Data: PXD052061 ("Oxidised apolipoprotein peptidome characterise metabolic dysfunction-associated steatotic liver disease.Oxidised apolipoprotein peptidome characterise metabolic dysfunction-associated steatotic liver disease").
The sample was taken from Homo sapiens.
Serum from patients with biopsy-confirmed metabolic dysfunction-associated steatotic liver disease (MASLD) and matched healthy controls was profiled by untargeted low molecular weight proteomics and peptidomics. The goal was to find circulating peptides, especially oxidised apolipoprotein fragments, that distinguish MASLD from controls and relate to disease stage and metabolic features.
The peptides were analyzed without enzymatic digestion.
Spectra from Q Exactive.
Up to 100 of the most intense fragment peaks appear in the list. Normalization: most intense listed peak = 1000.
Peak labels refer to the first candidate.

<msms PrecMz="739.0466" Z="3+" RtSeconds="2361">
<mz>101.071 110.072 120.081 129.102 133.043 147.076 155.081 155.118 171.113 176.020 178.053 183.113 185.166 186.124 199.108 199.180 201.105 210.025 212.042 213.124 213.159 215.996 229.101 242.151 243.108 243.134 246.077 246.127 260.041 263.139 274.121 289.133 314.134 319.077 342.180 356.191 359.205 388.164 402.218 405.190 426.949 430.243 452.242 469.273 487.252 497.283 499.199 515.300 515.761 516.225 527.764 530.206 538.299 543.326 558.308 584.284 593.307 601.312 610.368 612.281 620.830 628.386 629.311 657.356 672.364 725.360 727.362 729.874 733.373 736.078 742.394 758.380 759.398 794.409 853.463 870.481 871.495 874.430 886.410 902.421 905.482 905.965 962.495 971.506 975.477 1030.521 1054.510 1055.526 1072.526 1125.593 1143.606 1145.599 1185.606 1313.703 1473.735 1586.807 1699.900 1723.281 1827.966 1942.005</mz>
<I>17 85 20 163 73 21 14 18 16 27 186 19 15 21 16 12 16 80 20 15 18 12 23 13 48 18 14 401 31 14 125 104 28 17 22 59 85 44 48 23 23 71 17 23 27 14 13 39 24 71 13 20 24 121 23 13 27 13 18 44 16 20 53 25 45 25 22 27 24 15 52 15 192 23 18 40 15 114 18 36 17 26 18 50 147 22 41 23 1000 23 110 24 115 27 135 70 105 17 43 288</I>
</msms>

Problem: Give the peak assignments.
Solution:
immonium Q 101.07
a1 133.04
internal-PT-CO 171.11
internal-PT 199.11
internal-QL 242.15
internal-NQ 243.11
internal-EL 243.13
a2 246.13
b2 274.12
internal-C(cam)K 289.13
internal-PTD 314.13
y3-NH3 342.18
internal-INQ 356.19
y3 359.21
b3 388.16
internal-LC(cam)K 402.22
y4 430.24
internal-INQL 469.27
b4-NH3 499.20
internal-LLC(cam)K 515.30
b8++ 515.76
b4 516.23
y10-H2O++ 527.76
internal-PTDSE 530.21
y5 543.33
y11++ 593.31
a5 601.31
b5-NH3 612.28
b10++ 620.83
b5 629.31
y12++ 657.36
y6 672.36
b6-NH3 725.36
prec-NH3+++ 733.37
b6 742.39
y7 759.40
y8 874.43
b7 902.42
y16-H2O++ 905.48
y16-NH3++ 905.97
y17-H2O++ 962.50
y17++ 971.51
y9 975.48
b8 1030.52
y10-H2O 1054.51
b18++ 1055.53
y10 1072.53
b9-H2O 1125.59
b9 1143.61
y11 1185.61
y12 1313.70
y13 1473.74
y14 1586.81
y15 1699.90
y16 1827.97
y17 1942.01

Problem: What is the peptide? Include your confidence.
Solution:
#1 C(cam)INQLLC(cam)KLPTDSELAPRS (near certain, 99%)

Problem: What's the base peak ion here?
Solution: The ion y10 gives the peak at m/z 1072.526; it corresponds to the last 10 residues (PTDSELAPRS), charge 1+.

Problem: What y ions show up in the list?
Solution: y3, y4, y5, y6, y7, y8, y9, y10, y11, y12, y13, y14, y15, y16 and y17.